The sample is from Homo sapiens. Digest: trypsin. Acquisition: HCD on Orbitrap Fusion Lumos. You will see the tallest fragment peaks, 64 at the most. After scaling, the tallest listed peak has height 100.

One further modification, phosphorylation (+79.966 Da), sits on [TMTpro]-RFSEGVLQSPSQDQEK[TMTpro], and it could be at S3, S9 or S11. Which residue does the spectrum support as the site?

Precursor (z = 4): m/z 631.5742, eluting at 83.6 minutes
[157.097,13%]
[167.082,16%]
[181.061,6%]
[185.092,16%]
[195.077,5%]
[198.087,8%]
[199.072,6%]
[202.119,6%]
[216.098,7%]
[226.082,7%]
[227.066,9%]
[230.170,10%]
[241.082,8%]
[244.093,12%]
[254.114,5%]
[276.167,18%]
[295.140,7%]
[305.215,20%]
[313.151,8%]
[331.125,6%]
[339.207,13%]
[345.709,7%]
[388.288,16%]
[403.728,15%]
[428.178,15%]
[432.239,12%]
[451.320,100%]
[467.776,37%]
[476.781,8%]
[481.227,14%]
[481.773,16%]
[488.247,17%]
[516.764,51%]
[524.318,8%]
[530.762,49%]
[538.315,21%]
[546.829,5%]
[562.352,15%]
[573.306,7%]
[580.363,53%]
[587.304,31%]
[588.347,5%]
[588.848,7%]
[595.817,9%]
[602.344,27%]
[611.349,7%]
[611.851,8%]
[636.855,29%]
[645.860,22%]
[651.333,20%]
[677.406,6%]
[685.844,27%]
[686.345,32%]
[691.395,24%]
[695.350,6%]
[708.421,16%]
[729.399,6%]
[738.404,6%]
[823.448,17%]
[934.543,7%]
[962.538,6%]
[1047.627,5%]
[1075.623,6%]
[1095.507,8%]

The ion evidence from b6^2+ at 530.762, b7^2+ at 587.304 and b8^2+ at 651.333 matches a modified S3 and not a modification on S9. It is S3, and not S11, that fits b6^2+ at 530.762, b7^2+ at 587.304 and b8^2+ at 651.333. The modification is located at S3, i.e. [TMTpro]-RFS[Phospho]EGVLQSPSQDQEK[TMTpro].

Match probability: 0.99
Annotation:
internal GV	157.097
internal SP-H2O	167.082
internal SP	185.092
internal QS-H2O	198.087
internal QS	216.098
internal QD	244.093
internal QSP-H2O	295.140
tag ion	305.215
internal QSP	313.151
internal SQD	331.125
b3-H3PO4^2+	339.207
y3-H2O^2+	345.709
b4-H3PO4^2+	403.728
internal PSQD	428.178
b5-H3PO4^2+	432.239
y1	451.320
b5^2+	481.227
b6-H3PO4^2+	481.773
b6^2+	530.762
b7-H3PO4^2+	538.315
y2-H2O	562.352
y2	580.363
b7^2+	587.304
b8-H3PO4^2+	602.344
b9-H3PO4^2+	645.860
b8^2+	651.333
b3-H3PO4	677.406
b9-H2O^2+	685.844
b9-H2O^2+ isotope	686.345
y3-NH3	691.395
y3	708.421
y4	823.448
b6-H3PO4	962.538
b7-H3PO4	1075.623